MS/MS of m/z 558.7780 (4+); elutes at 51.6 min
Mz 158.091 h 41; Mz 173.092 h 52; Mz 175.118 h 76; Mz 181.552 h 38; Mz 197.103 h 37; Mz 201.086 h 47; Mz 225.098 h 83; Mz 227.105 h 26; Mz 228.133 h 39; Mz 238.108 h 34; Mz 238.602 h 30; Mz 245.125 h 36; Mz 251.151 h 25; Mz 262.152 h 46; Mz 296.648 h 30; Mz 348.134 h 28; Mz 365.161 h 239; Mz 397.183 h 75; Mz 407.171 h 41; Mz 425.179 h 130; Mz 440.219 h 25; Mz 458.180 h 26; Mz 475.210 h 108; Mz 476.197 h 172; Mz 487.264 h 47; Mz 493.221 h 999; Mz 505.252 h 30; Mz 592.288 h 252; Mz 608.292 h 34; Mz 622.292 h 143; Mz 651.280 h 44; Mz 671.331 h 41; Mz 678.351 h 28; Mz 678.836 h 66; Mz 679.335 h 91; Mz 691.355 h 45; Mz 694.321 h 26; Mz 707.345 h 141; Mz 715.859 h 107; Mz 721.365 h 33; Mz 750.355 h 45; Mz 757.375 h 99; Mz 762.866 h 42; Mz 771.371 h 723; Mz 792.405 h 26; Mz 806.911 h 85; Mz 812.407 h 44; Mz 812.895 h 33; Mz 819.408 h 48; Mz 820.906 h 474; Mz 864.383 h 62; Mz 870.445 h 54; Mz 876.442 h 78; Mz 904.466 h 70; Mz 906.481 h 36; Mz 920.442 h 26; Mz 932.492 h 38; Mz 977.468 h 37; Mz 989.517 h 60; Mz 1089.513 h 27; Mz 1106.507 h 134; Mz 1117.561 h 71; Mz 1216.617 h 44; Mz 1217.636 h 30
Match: AESHPEVNIEHLGQVVQCSR, probability 0.99
Modified residues: none; Chemical formula: C93H150N30O32S; Calculated mass: 2231.0753 Da; Explained intensity: 84%; Organism: Homo sapiens; Precursor neutral mass: 2231.083 Da; Stretches of unproven order: A1-E2, S3-H4, P5-E6
Peak labels: 158.091 (y1-NH3); 173.092 (a2); 175.118 (y1); 197.103 (int SH-CO); 201.086 (b2); 225.098 (int SH); 227.105 (int PE); 228.133 (int NI); 238.108 (y4-H2O 2+); 238.602 (y4-NH3 2+); 245.125 (y2-NH3); 251.151 (int HL); 262.152 (y2); 296.648 (y5 2+); 348.134 (y3-NH3); 365.161 (y3); 397.183 (a4); 407.171 (b4-H2O); 425.179 (b4); 475.210 (y4-H2O); 476.197 (y4-NH3); 493.221 (y4); 592.288 (y5); 622.292 (b11 2+); 651.280 (b6); 678.836 (b12 2+); 679.335 (b12 2+ M+1); 691.355 (y6); 707.345 (b13 2+); 750.355 (b7); 762.866 (b14-NH3 2+); 771.371 (b14 2+); 812.407 (b15-NH3 2+); 819.408 (y7); 820.906 (b15 2+); 864.383 (b8); 870.445 (b16 2+); 876.442 (y8); 904.466 (y16 2+); 977.468 (b9); 989.517 (y9); 1106.507 (b10)

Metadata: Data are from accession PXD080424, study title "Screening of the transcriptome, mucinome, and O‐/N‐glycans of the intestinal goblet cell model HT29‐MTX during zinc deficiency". The origin of the sample is Homo sapiens. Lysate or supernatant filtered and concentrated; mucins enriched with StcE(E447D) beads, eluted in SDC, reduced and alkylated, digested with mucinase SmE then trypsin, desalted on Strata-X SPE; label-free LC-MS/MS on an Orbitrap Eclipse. The digest was prepared with trypsin. How were the spectra acquired? On Orbitrap Eclipse, using HCD.